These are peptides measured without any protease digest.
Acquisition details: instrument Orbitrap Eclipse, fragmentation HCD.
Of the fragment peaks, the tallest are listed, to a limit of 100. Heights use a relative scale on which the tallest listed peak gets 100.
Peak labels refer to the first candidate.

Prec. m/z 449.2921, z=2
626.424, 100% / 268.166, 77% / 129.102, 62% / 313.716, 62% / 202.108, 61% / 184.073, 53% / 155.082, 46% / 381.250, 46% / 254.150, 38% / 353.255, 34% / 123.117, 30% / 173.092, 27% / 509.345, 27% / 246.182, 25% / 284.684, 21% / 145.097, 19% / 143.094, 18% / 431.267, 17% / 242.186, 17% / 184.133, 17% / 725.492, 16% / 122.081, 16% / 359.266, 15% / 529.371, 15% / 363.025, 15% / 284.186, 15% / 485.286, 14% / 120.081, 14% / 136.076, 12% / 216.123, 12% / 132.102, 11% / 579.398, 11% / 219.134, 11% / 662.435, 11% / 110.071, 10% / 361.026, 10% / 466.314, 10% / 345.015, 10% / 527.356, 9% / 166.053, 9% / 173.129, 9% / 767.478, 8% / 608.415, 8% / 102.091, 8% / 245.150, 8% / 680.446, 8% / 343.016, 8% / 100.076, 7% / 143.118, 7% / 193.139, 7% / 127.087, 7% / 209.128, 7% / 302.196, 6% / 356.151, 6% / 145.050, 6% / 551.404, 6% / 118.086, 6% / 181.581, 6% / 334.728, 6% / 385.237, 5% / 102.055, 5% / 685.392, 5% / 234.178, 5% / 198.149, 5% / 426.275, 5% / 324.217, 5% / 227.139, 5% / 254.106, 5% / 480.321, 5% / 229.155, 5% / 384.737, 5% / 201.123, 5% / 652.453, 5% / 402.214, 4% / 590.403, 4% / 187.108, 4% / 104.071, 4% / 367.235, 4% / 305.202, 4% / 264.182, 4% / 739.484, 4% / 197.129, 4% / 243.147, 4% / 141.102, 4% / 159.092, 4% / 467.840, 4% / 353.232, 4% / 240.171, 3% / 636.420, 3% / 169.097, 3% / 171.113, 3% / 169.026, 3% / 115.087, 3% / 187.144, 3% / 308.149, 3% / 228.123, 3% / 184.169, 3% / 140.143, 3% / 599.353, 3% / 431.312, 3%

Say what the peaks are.
100.076	y1-18
118.086	y1
145.097	a2
155.082	b2-18
173.092	b2
229.155	y2-17
246.182	y2
254.150	b3-18
268.166	int. PGL
305.202	y6-17(2+)
313.716	y6(2+)
359.266	y3
367.235	int. VPGL
381.250	int. PGLL
509.345	int. PGLLK
529.371	y5
626.424	y6
725.492	y7

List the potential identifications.
ATVPGLLKV
Reliability: very strong

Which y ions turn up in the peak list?
y1, y2, y3, y5, y6 and y7.

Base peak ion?
It is y6 at m/z 626.424: the last 6 residues (PGLLKV), charge 1+.